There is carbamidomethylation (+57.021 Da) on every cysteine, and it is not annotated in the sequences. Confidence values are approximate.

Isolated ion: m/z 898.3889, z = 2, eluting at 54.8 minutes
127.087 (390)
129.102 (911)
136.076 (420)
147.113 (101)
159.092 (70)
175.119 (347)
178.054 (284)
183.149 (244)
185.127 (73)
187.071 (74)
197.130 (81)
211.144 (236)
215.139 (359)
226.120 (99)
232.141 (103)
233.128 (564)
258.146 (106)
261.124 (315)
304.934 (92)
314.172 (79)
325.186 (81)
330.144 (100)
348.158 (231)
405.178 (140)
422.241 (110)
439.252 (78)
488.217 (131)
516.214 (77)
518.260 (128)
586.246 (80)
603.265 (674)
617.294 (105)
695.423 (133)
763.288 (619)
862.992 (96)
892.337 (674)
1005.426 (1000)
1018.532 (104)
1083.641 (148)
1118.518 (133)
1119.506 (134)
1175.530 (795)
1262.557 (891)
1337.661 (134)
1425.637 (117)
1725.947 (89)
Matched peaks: y1 175.119, y2 232.141, y5 603.265, y6 763.288, y7 892.337, y8 1005.426, y9 1118.518, y10 1175.530, y11 1262.557, y12 1425.637, b2 187.071, y5-NH3 586.246, b5-H2O 516.214, int(PY-CO) 233.128, int(SGI) 258.146, int(PY) 261.124, int(SPY-H2O) 330.144, int(SPY) 348.158, int(GSPY) 405.178, int(PYSGI) 518.260, imm Y 136.076
Assignment: EGSPYSGILECPCNGR
Estimated confidence: 0.99
Precursor mass error: -1.8 ppm
Bond coverage: 11 of 15
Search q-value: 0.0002

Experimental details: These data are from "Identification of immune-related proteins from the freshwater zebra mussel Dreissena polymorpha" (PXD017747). The sample was taken from Dreissena polymorpha. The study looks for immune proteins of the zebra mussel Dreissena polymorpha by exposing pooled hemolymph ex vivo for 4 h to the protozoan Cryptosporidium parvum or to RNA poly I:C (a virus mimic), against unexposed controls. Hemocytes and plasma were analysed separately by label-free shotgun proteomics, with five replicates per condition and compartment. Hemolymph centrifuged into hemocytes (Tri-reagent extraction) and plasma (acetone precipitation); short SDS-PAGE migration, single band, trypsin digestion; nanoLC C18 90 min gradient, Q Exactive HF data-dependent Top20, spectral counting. The protease used was trypsin. Note that the instrument was Q Exactive HF.